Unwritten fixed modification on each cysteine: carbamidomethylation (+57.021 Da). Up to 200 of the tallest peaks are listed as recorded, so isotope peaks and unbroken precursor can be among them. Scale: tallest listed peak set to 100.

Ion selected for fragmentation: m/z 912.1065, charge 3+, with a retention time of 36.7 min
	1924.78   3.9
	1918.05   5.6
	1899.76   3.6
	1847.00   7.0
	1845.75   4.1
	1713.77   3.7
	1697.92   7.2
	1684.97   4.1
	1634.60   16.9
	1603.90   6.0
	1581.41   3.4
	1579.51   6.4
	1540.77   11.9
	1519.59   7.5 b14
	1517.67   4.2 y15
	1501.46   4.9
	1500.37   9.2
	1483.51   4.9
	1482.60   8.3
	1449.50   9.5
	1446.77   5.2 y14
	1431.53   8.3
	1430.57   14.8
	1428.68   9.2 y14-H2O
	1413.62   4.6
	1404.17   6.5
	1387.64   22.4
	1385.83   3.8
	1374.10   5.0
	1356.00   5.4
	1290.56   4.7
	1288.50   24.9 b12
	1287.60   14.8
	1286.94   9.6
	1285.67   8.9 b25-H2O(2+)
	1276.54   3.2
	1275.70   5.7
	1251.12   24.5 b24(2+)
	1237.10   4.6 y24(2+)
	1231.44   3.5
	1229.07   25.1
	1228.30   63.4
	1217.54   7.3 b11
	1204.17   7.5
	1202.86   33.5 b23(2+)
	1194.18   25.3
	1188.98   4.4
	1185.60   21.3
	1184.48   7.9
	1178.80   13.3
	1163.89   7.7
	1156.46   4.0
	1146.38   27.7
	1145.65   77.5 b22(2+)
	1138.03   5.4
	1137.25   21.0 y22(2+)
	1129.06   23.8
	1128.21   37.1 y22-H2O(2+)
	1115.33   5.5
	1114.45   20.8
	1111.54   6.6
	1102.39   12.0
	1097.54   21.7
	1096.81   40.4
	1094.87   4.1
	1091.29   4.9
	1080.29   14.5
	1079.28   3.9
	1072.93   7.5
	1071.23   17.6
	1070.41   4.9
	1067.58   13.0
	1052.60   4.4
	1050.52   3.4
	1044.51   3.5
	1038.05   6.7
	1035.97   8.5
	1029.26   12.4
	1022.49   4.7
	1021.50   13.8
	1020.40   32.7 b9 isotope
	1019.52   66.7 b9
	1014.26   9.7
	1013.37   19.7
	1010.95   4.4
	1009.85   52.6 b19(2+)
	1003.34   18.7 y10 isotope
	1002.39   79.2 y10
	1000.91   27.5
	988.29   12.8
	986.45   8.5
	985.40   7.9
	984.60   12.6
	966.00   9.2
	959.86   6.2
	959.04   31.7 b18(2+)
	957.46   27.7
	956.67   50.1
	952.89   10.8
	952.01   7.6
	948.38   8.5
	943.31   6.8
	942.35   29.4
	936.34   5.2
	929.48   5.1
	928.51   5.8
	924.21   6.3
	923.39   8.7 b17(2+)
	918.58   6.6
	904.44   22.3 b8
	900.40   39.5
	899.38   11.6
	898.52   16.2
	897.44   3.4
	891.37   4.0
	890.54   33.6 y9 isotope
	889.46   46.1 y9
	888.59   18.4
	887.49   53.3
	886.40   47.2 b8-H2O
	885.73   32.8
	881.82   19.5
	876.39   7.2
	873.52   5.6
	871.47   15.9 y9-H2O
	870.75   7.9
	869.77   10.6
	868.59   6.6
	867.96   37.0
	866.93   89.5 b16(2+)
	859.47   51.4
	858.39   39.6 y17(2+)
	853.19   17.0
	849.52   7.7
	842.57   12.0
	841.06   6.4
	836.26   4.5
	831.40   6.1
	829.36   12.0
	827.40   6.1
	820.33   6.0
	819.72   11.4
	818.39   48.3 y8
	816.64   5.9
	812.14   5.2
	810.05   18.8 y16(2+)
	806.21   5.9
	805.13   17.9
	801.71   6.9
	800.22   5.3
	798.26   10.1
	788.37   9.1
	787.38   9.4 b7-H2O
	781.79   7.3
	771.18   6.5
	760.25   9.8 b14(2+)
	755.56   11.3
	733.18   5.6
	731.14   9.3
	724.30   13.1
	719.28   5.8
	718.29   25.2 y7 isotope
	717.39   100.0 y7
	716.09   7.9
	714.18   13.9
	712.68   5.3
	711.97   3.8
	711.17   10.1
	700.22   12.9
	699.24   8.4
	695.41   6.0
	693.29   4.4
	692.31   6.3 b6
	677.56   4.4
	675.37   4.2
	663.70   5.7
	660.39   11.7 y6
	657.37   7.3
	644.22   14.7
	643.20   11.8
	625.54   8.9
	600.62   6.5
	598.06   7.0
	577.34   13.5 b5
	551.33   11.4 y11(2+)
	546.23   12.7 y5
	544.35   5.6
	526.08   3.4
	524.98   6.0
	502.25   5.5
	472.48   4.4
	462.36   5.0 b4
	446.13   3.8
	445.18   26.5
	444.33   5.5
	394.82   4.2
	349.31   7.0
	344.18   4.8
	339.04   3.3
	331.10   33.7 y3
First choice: NFSIDDLVDPTACANVLATGNTNPSK
Est. probability: 99%
Molecular formula: C115H184N32O43S | Calculated monoisotopic mass: 2733.2916 Da | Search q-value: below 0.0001 | Protein: Peptidoglycan DD-metalloendopeptidase family protein (B2M23_13030, A0AAC9W375) | Protein positions: 171-196 | Protein's organism: Eubacterium limosum | Neutral mass: 2733.298 Da | Stretches of unproven order: N1-F2, S3-I4, L7-V8, C13-A14, S25-K26

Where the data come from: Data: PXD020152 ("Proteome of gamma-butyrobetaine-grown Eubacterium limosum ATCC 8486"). The origin of the sample is Eubacterium limosum. Enzyme: trypsin. Acquisition was done on Orbitrap Fusion. Fragments were measured at unit resolution, so match them within 0.5 m/z.